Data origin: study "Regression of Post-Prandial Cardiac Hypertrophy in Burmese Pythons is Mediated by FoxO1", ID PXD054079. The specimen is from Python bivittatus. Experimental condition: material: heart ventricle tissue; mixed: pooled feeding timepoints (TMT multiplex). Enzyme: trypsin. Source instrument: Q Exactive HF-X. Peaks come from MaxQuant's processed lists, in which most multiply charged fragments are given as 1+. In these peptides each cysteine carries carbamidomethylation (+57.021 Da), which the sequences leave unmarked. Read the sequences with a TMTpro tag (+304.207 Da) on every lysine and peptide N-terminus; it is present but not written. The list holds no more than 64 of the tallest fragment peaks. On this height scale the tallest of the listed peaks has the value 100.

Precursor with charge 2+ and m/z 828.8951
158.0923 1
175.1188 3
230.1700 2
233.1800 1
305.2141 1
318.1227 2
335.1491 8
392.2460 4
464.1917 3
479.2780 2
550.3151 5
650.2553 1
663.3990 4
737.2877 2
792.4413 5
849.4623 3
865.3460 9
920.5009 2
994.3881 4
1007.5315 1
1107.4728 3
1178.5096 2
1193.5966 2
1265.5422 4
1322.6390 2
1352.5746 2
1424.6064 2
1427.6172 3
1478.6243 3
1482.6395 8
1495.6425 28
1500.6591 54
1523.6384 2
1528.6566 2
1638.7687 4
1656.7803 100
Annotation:
158.09: y1-NH3
175.12: y1
305.21: whole tag
318.12: y2-NH3
335.15: y2
392.25: b1
464.19: y3
479.28: b2
550.32: b3
650.26: y5
663.40: b4
737.29: y6
792.44: b5
849.46: b6
865.35: y8
920.50: b7
994.39: y9
1007.53: b8
1107.47: y10
1178.51: y11
1193.60: b10
1265.54: y12
1322.64: b11
1656.78: parent
Likeliest peptide: SSAIEGASGEECR
Chance of being right: 99%
Could also be: none
PTMs: only the fixed ones
Calculated mass: 1655.7746 Da
Intensity explained: 61%
Bonds covered: 11 of 12
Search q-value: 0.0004
Precursor neutral mass: 1655.776 Da